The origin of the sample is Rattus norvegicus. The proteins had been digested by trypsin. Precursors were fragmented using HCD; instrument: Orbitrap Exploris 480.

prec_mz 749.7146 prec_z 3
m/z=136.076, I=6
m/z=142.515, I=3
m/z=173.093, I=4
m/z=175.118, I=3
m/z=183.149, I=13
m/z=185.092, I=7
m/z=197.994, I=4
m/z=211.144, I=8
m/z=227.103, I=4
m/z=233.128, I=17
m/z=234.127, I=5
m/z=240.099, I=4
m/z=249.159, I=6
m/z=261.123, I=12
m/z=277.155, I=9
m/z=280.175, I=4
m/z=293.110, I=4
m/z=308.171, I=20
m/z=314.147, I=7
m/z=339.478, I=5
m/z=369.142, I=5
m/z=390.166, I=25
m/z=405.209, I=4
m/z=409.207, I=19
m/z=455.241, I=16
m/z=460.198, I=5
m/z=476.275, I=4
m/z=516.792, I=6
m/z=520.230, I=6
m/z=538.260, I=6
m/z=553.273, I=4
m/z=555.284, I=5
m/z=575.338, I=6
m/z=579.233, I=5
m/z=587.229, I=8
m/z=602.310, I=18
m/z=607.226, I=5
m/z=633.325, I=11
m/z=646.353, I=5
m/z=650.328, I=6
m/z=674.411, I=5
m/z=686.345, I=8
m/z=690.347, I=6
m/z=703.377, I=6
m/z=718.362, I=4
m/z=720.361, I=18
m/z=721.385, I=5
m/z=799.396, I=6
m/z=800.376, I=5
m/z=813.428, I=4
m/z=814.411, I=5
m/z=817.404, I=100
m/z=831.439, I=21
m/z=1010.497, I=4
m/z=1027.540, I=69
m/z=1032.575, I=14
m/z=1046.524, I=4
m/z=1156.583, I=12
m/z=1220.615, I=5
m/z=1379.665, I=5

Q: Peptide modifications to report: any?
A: No, nothing to report.

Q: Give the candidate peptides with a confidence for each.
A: LYLQQGQPYEPLPSLEESR, 99%

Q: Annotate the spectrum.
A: imm Y (136.076), y1 (175.118), internal PL-CO (183.149), internal PS (185.092), internal PL (211.144), internal EP (227.103), internal PY-CO (233.128), a2 (249.159), internal PY (261.123), b2 (277.155), internal QQG (314.147), internal PYE (390.166), y7^2+ (409.207), y4 (520.230), y5 (633.325), b5 (646.353), b6-NH3 (686.345), b6 (703.377), y6 (720.361), y7-H2O (799.396), y7-NH3 (800.376), b7-H2O (813.428), b7-NH3 (814.411), y7 (817.404), b7 (831.439), y9-NH3 (1010.497), y9 (1027.540), y10 (1156.583), b10 (1220.615)
Likely co-fragmented peptide: AEEQEPELTSTPNFVVEVTK, charge 3, m/z 749.71; its peaks: y5 (575.338), b5 (587.229), y6 (674.411), y9 (1032.575)